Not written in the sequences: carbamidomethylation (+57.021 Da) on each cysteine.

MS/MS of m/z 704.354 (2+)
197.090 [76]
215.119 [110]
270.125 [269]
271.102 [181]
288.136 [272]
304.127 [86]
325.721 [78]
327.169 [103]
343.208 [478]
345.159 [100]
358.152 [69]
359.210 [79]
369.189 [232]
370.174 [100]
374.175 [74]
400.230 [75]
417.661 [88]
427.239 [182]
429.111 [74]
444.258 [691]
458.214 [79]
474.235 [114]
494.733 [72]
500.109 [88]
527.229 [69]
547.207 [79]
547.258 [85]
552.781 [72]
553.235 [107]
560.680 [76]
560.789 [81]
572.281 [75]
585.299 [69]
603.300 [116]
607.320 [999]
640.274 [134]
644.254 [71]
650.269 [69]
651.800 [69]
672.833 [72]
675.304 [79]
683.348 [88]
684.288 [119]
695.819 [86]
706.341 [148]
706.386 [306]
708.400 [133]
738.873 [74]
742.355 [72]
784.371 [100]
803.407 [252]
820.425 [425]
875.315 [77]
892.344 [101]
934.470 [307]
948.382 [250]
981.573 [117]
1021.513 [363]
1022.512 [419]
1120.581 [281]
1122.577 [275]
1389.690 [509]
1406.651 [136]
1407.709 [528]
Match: WTVSNNVYTPAR, probability 99%
Elemental formula: C63H94N18O19
Share of listed intensity explained: 55%
Bond coverage: 8 of 11
Protein's organism: Caulobacter vibrioides
Peak annotations:
- 270.125: b2-H2O
- 288.136: b2
- 343.208: y3
- 359.210: a3
- 369.189: b3-H2O
- 444.258: y4
- 474.235: b4
- 560.789: y10²⁺
- 607.320: y5
- 706.386: y6
- 784.371: b7-NH3
- 803.407: y7-NH3
- 820.425: y7
- 934.470: y8
- 1021.513: y9
- 1022.512: y9 M+1
- 1120.581: y10
- 1407.709: precursor

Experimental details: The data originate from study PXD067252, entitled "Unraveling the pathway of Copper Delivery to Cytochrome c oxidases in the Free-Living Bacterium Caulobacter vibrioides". The sample comes from Caulobacter vibrioides NA1000. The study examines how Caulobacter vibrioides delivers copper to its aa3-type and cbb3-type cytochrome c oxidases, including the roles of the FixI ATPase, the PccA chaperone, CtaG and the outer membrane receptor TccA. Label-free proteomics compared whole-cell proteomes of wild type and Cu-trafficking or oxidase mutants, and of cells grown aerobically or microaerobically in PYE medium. Sample conditions: strain: NA1000; material: whole cells. Digestion was done with trypsin. Spectra were acquired on timsTOF Pro.